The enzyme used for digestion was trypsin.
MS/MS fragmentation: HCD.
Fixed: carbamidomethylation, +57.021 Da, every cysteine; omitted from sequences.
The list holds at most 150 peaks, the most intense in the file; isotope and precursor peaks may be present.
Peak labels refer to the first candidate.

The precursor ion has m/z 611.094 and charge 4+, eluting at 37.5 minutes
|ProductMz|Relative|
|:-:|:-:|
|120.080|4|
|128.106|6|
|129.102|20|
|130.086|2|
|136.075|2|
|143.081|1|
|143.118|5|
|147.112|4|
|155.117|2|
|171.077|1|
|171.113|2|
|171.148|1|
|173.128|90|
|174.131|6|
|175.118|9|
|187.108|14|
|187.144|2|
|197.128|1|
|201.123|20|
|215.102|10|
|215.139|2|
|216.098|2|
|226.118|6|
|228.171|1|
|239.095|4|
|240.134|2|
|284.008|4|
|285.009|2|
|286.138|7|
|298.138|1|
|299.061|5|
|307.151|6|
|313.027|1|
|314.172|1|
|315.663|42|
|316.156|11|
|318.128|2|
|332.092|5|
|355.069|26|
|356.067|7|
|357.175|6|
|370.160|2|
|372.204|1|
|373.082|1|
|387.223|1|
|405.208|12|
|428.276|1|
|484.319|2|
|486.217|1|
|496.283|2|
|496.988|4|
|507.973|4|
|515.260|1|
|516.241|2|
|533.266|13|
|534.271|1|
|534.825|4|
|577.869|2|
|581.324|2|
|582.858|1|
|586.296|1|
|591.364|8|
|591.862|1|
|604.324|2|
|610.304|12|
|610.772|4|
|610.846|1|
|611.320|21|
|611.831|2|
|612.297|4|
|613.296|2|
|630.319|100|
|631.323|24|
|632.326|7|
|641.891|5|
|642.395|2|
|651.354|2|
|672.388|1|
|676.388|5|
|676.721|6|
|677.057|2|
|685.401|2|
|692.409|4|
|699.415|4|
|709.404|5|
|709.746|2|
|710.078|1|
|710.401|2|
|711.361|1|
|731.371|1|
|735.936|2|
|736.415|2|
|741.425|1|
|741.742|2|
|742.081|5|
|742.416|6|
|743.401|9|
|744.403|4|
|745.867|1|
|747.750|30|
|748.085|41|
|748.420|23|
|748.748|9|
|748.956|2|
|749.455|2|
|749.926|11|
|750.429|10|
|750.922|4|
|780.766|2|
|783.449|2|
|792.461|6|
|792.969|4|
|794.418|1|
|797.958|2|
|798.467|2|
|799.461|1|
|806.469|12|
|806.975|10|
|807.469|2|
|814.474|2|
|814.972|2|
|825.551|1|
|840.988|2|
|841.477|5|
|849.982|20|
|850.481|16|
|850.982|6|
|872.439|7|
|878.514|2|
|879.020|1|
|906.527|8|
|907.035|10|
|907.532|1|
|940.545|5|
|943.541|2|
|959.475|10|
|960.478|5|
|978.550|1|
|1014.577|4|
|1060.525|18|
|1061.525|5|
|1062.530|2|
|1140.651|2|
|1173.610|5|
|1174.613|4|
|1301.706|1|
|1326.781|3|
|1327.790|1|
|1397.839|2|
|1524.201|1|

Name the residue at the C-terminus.
R, that is, arginine.

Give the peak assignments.
175.118 y1; 405.208 y3; 533.266 y4; 630.319 y5; 315.663 y5^2; 743.401 y6; 372.204 y6^2; 872.439 y7; 959.475 y8; 1060.525 y9; 1173.610 y10; 1301.706 y11; 651.354 y11^2; 814.474 y14^2; 878.514 y15^2; 978.550 y17^2; 676.388 y18^3; 709.404 y19^3; 747.750 y20^3; 780.766 y21^3; 201.123 b2; 1140.651 b11; 849.982 b16^2; 906.527 b17^2; 515.260 y4-H2O; 516.241 y4-NH3; 307.151 y5-NH3^2; 741.425 y13-H2O^2; 298.138 b3-H2O; 840.988 b16-H2O^2; 841.477 b16-NH3^2; 173.128 a2; 143.081 int. AA; 143.118 int. VA-CO; 171.113 int. VA; 187.108 int. VD-CO; 187.144 int. IT-CO; 197.128 int. IT-H2O; 215.102 int. VD; 215.139 int. IT; 226.118 int. PQ; 228.171 int. KV; 286.138 int. DVA; 314.172 int. VDV; 318.128 int. TSE; 357.175 int. DVAA; 174.131 a2 iso1; 534.271 y4 iso1; 631.323 y5 iso1; 632.326 y5 iso2; 676.721 y18^3 iso1; 677.057 y18^3 iso2; 744.403 y6 iso1; 748.085 y20^3 iso1; 748.420 y20^3 iso2; 748.748 y20^3 iso3; 814.972 y14^2 iso1; 850.481 b16^2 iso1; 850.982 b16^2 iso2; 879.020 y15^2 iso1; 907.035 b17^2 iso1; 907.532 b17^2 iso2; 960.478 y8 iso1; 1061.525 y9 iso1; 1062.530 y9 iso2; 1174.613 y10 iso1

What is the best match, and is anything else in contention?
#1 TVDVAAEKKVVKITSEIPQTER, 0.99